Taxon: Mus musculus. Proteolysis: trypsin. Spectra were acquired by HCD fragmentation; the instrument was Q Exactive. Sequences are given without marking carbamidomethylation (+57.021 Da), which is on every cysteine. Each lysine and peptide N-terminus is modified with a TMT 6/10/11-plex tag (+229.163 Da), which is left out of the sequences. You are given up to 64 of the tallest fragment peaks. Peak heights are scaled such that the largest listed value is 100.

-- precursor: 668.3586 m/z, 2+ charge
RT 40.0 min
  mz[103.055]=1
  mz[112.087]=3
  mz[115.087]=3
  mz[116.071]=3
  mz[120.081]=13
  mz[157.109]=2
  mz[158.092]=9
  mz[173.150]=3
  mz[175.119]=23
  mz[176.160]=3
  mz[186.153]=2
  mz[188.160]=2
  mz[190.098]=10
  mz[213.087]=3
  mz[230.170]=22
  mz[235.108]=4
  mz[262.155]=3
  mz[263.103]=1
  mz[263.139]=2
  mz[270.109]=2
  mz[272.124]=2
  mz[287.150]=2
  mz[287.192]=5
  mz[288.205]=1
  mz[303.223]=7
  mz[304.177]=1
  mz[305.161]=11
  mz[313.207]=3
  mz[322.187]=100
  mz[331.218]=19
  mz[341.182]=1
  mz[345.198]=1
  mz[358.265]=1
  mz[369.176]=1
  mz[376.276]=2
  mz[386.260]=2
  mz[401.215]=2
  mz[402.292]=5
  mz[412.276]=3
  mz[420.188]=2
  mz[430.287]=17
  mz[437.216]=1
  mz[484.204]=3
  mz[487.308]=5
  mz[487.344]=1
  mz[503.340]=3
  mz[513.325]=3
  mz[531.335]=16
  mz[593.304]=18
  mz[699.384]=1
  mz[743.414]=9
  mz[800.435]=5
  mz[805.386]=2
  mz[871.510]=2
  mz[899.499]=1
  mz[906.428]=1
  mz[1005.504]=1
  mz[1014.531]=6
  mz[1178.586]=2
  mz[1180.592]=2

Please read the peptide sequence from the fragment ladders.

With m/z 668.3586 and charge 2+, the precursor has a neutral mass of 1334.703 Da.

y ladder, starting at 19.018 for water plus a proton, read from the C-terminus:
y1 175.119: +156.101 = R
y2 322.187: +147.068 = F
y3 437.216: +115.029 = D
y? 593.304: +156.088 = a gap that fits R, or G + V (order open)
y? 805.386: +212.082 = a gap that fits D + P (order open)
y? 906.428: +101.042 = T
y? 1005.504: +99.076 = V
Between the last y ion and the whole peptide (MH+): 330.21 = T with the terminal +229.16

b series, read from the N-terminus, starting from a proton (1.007):
b1 331.218: +330.211 = T with the terminal +229.16
b2 430.287: +99.069 = V
b3 531.335: +101.048 = T
b5 743.414: +212.079 = a gap that fits D + P (order open)
b6 800.435: +57.021 = G
b7 899.499: +99.064 = V
b8 1014.531: +115.032 = D
From the end of the b ladder to the whole peptide (MH+, less water): 303.17 = a gap that fits F + R (order open)

Sequence with mass gaps: TVT[212.079]GVDFR.

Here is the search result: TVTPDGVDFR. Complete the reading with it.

- PD: calculated 212.080, observed 212.079
The whole peptide comes to 1334.703 Da, against 1334.703 measured.

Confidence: 99%
Peak assignments: {"y2": 322.187, "y1": 175.119, "cleaved tag": 230.170, "b1": 331.218, "y5": 593.304, "b2": 430.287, "b3": 531.335, "immonium F": 120.081, "y2-NH3": 305.161, "y1-NH3": 158.092, "b5": 743.414, "a1": 303.223, "b8": 1014.531, "b6": 800.435, "a2": 402.292, "internal DF-CO": 235.108, "a3": 503.340, "b2-H2O": 412.276, "b3-H2O": 513.325, "immonium R-NH3": 112.087, "internal PDGVD": 484.204, "internal PD": 213.087, "internal PDG": 270.109, "y1-H2O": 157.109, "y7": 805.386, "y3-NH3": 420.188, "a7": 871.510, "internal DGV": 272.124, "b7": 899.499, "y2-H2O": 304.177, "internal DF": 263.103, "internal PDGV": 369.176, "y9": 1005.504, "y3": 437.216, "y8": 906.428}